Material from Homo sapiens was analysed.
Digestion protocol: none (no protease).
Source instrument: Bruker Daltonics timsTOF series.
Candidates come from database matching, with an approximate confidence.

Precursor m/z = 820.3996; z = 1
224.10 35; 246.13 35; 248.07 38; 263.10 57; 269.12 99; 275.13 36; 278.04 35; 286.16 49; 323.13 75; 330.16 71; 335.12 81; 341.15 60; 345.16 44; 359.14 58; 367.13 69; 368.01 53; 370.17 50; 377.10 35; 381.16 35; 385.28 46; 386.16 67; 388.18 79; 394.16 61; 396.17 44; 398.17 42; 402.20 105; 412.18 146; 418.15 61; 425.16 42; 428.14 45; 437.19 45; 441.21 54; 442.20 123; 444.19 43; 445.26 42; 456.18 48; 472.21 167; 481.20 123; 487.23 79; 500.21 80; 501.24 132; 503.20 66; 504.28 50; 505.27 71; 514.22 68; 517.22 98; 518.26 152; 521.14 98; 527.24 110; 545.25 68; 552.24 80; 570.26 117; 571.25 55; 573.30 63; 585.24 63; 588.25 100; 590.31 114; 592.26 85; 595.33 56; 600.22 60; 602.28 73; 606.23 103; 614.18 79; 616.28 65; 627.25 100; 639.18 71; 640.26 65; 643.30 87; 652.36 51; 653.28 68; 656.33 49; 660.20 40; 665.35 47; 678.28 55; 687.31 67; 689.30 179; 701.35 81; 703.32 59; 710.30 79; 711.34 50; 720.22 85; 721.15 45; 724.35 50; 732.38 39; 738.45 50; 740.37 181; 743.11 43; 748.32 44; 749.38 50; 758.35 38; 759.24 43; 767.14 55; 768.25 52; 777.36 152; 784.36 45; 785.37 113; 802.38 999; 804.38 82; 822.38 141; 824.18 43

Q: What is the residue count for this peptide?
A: It contains 9 residues.

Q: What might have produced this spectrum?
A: TEAGASATL, 0.95

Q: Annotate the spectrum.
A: b(4)-H2O+ at 341.15, b(4)+ at 359.14, b(5)-H2O+ at 412.18, b(6)+ at 517.22, b(7)-H2O+ at 570.26, b(7)+ at 588.25, y(7)+ at 590.31, b(8)+ at 689.30, y(8)-H2O+ at 701.35, parent-H2O+ at 802.38

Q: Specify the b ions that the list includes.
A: b4, b6, b7 and b8.

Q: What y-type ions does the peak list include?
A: y7.

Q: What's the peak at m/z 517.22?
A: It is b(6)+ at m/z 517.22: the first 6 residues (TEAGAS), charge 1+.

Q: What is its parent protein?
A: Obscurin (OBSCN, Q5VST9), residues 1270 to 1278.